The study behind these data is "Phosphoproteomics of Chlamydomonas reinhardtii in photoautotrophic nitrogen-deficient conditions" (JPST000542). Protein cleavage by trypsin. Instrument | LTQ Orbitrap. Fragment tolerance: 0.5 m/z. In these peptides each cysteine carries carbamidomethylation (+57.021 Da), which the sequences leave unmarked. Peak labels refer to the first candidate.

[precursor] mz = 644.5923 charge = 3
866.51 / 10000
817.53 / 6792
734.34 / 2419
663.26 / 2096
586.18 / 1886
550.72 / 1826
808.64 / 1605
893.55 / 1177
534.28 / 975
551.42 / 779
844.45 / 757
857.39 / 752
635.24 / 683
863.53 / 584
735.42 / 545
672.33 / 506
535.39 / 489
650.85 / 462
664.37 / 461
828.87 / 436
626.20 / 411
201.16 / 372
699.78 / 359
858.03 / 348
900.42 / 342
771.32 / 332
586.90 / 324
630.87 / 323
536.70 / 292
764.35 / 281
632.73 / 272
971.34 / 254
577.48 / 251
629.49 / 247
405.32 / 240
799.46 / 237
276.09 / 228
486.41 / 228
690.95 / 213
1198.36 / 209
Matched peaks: 201.16 -> b2 | 276.09 -> y2 | 405.32 -> y3 | 486.41 -> b9-H3PO4++ | 534.28 -> y4 | 550.72 -> b10-H3PO4++ | 586.18 -> b11-H3PO4++ | 630.87 -> y10++ | 635.24 -> b11++ | 650.85 -> b12-H3PO4++ | 663.26 -> y5 | 664.37 -> y5 13C | 672.33 -> b6 | 690.95 -> b12-H2O++ | 699.78 -> b12++ | 734.34 -> y6 | 735.42 -> y6 13C | 764.35 -> b13++ | 808.64 -> y13++ | 817.53 -> y14-H3PO4++ | 828.87 -> b14++ | 844.45 -> b15-H3PO4++ | 857.39 -> y14-H2O++ | 863.53 -> y7 | 866.51 -> y14++ | 893.55 -> b15++ | 1198.36 -> b10
Peptide call: TVDKEVS[Phospho]DDEAEEEEK, 99%
Monoisotopic mass: 1930.7569 Da
Matched intensity: 89%